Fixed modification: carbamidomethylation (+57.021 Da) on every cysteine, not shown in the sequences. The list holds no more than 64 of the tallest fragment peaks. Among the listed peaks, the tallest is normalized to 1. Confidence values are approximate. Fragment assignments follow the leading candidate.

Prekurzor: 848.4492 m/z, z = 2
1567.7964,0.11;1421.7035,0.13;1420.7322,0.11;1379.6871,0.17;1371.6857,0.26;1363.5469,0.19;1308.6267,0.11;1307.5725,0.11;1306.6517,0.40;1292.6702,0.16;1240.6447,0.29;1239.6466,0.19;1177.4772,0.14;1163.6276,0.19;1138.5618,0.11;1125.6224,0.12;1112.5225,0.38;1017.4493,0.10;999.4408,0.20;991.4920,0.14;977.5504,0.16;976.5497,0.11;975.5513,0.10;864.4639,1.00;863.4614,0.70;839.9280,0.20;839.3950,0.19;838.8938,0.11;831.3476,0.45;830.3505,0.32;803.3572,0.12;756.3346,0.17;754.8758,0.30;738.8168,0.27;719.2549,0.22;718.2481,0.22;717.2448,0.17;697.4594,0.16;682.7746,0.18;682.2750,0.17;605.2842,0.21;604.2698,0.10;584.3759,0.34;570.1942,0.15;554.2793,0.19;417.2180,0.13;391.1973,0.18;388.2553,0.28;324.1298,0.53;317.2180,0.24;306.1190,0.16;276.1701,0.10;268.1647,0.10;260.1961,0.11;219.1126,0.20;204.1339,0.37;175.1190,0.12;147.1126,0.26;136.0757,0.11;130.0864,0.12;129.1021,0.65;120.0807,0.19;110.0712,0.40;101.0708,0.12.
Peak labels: 147.1126 = y1 +K, 204.1339 = y2 +G, 317.2180 = y3 +L, 388.2553 = y4 +A, 584.3759 = y6 +PV, 697.4594 = y7 +L, 975.5513 = y9 +YD, 1163.6276 = y11 +ST, 1292.6702 = y12 +E, 1420.7322 = y13 +Q, 1567.7964 = y14 +F, 276.1701 = b2 +KF, 999.4408 = b8, 1112.5225 = b9 +L, 1379.6871 = b12 +PVA, 129.1021 = y1-18, 130.0864 = y1-17, 268.1647 = internal PVA, 101.0708 = Q immonium, 120.0807 = F immonium, 136.0757 = Y immonium
What it could be: {"KFQESTYDLPVALGK": "almost certain"}
Elemental formula: C78H122N18O24 | Matched intensity: 31% | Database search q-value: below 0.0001 | Observed mass: 1694.884 Da | Order not fixed by the main ion series: S5-T6, Y7-D8, P10-V11
Further peaks fit a co-eluting peptide: GEHMDFIPGSYAQIK (2+), giving 260.1961 = y2, 324.1298 = b3, 570.1942 = b5, 830.3505 = b7, 863.4614 = y8, 976.5497 = y9

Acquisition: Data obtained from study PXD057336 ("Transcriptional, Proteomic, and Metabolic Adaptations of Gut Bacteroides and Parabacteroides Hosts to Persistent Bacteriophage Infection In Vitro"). Enzymatic digestion was performed using trypsin. Acquisition: HCD on Orbitrap Exploris 480.